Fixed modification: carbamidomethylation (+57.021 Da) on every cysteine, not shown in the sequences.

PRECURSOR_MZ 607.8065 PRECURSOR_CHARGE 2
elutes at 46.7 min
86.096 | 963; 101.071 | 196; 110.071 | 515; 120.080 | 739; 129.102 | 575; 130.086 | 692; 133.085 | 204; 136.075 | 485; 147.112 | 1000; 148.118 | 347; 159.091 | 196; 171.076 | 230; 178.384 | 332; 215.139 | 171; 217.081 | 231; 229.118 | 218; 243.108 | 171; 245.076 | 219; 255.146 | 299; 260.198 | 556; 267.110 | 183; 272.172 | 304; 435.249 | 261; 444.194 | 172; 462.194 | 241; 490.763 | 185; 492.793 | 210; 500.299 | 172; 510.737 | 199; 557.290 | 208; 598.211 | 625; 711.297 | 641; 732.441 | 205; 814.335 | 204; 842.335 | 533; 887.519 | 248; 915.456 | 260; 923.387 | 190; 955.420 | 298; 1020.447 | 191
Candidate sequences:
1) TDEHDLMLLK (prob. 99%)
Modified residues: none | Formula: C52H87N13O18S | Theoretical neutral mass: 1213.6013 Da | Cleavages seen: 9 of 9 | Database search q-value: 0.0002 | Protein match: Kallikrein-10 (KLK10, O43240) | Protein's organism: Homo sapiens
Fragment assignments: y1 (147.112), y2 (260.198), y6 (732.441), y7^2 (435.249), y9^2 (557.290), b2 (217.081), b5 (598.211), b6 (711.297), b7 (842.335), b8 (955.420), y1-H2O (129.102), y1-NH3 (130.086), y8-H2O^2 (490.763), a7 (814.335), DL internal (229.118), DE internal (245.076), EH internal (267.110), Imm-L/I (86.096), Imm-H (110.071)

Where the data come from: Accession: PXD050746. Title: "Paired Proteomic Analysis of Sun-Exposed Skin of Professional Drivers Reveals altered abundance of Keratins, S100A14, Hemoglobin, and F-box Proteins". Sampled organism(s): Homo sapiens. Experimental condition: material: facial skin (microdermabrasion sample). Peptides were produced with trypsin as the protease. Instrument and fragmentation method: Orbitrap Fusion Lumos, HCD.